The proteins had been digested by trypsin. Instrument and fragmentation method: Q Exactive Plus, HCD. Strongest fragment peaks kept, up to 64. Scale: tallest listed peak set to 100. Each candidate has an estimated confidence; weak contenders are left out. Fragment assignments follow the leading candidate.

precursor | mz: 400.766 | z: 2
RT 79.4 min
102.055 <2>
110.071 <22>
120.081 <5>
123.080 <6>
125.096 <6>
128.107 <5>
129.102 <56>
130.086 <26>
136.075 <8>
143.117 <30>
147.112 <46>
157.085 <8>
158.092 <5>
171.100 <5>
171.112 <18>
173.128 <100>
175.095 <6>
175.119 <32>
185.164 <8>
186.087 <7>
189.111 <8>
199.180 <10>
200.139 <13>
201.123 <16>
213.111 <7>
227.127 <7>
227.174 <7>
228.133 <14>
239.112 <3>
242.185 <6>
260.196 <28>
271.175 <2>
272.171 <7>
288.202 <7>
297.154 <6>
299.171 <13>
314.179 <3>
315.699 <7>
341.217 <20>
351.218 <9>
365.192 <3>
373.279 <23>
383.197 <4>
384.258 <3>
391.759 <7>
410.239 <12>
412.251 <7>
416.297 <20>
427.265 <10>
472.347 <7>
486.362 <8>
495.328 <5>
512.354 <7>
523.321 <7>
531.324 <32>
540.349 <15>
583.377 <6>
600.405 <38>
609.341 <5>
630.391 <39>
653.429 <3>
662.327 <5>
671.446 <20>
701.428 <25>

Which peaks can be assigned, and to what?
147.112 y1 +K, 260.196 y2 +L, 373.279 y3 +L, 486.362 y4 +I, 600.405 y5 +N, 201.123 b2 +SL, 129.102 y1-H2O, 130.086 y1-NH3, 242.185 y2-H2O, 583.377 y5-NH3, 297.154 b3-H2O, 410.239 b4-H2O, 523.321 b5-H2O, 173.128 a2, 391.759 p-H2O(2+), 341.217 int LNI

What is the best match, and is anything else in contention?
#1 SLNILLK: 99%

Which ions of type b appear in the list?
b2.

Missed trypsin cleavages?
No site was missed.

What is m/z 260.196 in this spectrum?
m/z 260.196 corresponds to y2, i.e. the last 2 residues (LK), charge 1+.